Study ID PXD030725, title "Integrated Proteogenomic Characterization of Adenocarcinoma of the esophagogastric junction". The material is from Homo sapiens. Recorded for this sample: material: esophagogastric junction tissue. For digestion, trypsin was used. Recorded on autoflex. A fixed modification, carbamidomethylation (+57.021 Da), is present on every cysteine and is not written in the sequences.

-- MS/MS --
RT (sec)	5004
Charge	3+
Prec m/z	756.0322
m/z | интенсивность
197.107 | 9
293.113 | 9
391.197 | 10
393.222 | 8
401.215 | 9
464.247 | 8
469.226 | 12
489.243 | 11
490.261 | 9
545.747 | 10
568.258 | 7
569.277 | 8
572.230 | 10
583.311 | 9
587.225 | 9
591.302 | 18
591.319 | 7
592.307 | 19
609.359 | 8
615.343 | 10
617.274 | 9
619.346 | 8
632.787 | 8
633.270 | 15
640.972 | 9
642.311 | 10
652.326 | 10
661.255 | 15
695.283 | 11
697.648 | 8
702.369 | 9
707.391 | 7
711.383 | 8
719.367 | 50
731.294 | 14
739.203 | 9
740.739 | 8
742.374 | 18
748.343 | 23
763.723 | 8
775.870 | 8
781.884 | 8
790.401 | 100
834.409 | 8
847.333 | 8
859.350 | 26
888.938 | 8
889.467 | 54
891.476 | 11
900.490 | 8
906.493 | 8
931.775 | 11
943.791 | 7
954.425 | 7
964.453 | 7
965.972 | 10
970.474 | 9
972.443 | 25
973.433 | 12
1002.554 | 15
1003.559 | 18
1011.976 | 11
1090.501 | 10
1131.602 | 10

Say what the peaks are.
mz,ion
391.197,y3
490.261,y4
591.302,y5
719.367,y6
790.401,y7
889.467,y8
1002.554,y9
1131.602,y10
731.294,b6
859.350,b7
972.443,b8
954.425,b8-H2O
1003.559,y9 isotope

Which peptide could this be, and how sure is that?
TWDQEAQIYELVAQTVSER
Estimated confidence: confident, 99%